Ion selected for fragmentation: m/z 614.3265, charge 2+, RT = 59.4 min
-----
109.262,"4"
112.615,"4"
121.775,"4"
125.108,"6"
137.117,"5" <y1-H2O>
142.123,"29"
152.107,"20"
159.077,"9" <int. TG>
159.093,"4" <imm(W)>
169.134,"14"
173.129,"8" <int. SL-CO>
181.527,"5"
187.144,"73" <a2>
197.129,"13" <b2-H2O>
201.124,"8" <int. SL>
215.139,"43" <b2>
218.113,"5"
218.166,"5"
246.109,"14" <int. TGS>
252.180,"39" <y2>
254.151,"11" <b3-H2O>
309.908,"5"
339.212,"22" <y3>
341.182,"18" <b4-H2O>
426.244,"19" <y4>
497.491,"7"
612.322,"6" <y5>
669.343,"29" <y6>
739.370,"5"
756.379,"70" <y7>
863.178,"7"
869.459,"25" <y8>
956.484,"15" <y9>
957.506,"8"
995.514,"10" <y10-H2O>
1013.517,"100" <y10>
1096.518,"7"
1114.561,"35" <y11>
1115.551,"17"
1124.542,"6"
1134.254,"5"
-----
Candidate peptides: {"LTGSLSGWSSPK[Label:13C(6)15N(2)]": "99%"}
Formula: C48[13C]6H86N12[15N]2O18
Calculated monoisotopic mass: 1226.6387 Da
Matched intensity: 78%
Protein's organism: Homo sapiens
Residues whose order the peaks leave open: P11-K12

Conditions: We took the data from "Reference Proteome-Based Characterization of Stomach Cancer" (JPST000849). The material is from Homo sapiens. Gastric cancer cell lysates mixed with a heavy SILAC-labelled reference proteome, digested, peptides fractionated, and fractions analysed by LC-MS/MS on a Q Exactive. The sample: strain: MKN-45; material: cells; health: stomach cancer; fraction: fraction 7. Proteolysis was carried out with trypsin. The instrument in this experiment was Q Exactive; ions were fragmented by HCD.